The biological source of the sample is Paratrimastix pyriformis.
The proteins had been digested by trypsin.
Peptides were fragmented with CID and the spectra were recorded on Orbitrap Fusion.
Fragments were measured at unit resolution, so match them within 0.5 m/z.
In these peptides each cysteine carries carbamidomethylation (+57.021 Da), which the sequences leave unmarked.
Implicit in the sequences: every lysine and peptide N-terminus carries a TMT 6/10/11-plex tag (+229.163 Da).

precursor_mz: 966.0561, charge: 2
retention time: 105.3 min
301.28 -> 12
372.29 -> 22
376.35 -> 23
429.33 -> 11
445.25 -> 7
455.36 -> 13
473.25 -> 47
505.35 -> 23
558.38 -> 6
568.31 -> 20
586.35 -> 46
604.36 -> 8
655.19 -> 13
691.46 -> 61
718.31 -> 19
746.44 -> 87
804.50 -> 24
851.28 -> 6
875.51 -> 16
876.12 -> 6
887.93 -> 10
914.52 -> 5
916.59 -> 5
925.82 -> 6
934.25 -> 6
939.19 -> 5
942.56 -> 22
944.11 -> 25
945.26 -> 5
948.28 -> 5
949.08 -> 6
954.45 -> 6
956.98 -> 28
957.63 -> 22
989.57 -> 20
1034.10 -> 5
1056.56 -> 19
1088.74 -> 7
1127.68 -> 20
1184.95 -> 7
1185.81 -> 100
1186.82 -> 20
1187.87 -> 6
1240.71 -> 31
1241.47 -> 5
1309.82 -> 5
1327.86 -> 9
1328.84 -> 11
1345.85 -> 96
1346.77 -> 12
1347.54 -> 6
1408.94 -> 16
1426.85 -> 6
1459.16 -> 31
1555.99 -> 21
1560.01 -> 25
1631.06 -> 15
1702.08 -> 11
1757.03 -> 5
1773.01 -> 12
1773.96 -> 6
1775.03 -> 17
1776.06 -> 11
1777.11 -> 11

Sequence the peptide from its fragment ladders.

Taking the precursor at m/z 966.0561 with its charge of 2+, we get a neutral mass of 1930.098 Da.

y series from the C-terminal end, starting value H2O + H+ (19.018):
y1 376.35: +357.33 = K(+229.16)
y2 505.35: +129.00 = E
y3 604.36: +99.01 = V
y4 691.46: +87.10 = S
y5 804.50: +113.04 = L/I
y6 875.51: +71.01 = A
y7 989.57: +114.06 = N
y8 1088.74: +99.17 = V
y9 1185.81: +97.07 = P
y10 1345.85: +160.04 = C(+57.02)
y12 1560.01: +214.16 = a gap that could be D + V, or L/I + T
y13 1631.06: +71.05 = A
Remaining mass between the last y ion and MH+: 300.04 = A with the terminal +229.16

The b series goes from the N-terminus, and its starting value is a proton (1.007):
b1 301.28: +300.27 = A with the terminal +229.16
b2 372.29: +71.01 = A
b3 473.25: +100.96 = T
b4 586.35: +113.10 = L/I
b5 746.44: +160.09 = C(+57.02)
b7 942.56: +196.12 = a gap that could be P + V
b8 1056.56: +114.00 = N
b9 1127.68: +71.12 = A
b10 1240.71: +113.03 = L/I
b11 1327.86: +87.15 = S
b12 1426.85: +98.99 = V
b13 1555.99: +129.14 = E
From the last b ion to the whole peptide (MH+, less water): 357.10 = K(+229.16)

Sequence matched: AATICPVNAISVEK (theoretical mass 1930.096 Da). Telling L from I takes more than these masses.

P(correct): 0.99
Peak identities: b1 = 301.28; b2 = 372.29; y1 = 376.35; a3 = 445.25; b3-H2O = 455.36; b3 = 473.25; y2 = 505.35; a4 = 558.38; b4-H2O = 568.31; b4 = 586.35; y3 = 604.36; y4 = 691.46; b5 = 746.44; y5 = 804.50; y6 = 875.51; a7 = 914.52; b7 = 942.56; p-H2O 2+ = 956.98; y7 = 989.57; b8 = 1056.56; y8 = 1088.74; b9 = 1127.68; y9 = 1185.81; y9 iso1 = 1186.82; b10 = 1240.71; b11-H2O = 1309.82; b11 = 1327.86; y10-NH3 = 1328.84; y10 = 1345.85; y10 iso1 = 1346.77; b12-H2O = 1408.94; b12 = 1426.85; b13 = 1555.99; y12 = 1560.01; y13 = 1631.06